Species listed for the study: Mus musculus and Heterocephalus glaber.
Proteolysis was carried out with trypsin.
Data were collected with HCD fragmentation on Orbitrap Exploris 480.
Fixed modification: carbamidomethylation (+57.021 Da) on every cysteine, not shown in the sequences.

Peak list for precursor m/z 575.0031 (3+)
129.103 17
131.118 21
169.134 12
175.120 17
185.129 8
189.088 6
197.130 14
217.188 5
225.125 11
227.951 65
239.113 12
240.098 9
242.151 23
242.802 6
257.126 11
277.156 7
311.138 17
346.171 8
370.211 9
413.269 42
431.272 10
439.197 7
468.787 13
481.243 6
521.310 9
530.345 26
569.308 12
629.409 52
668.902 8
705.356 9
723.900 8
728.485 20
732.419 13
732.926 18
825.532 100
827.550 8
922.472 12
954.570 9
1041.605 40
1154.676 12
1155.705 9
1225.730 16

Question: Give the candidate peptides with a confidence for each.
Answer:
- LQQQALSEPVVVQKR, 99%

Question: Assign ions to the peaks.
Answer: 825.53: y7, 629.41: y5, 413.27: y7^2, 1041.61: y9, 530.35: y4, 242.15: b2, 728.49: y6, 732.93: y13-NH3^2, 175.12: y1, 1225.73: y11, 197.13: internal PV, 468.79: y8-H2O^2, 732.42: y13-H2O^2, 169.13: internal PV-CO, 569.31: b5, 1154.68: y10, 225.13: b2-NH3, 257.13: internal QQ, 431.27: y3, 370.21: b3, 521.31: y9^2, 954.57: y8, 185.13: internal AL, 481.24: b4-NH3

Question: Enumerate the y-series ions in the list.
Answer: y1, y3, y4, y5, y6, y7, y8, y9, y10 and y11.

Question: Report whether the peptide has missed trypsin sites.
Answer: n = 1; after K14.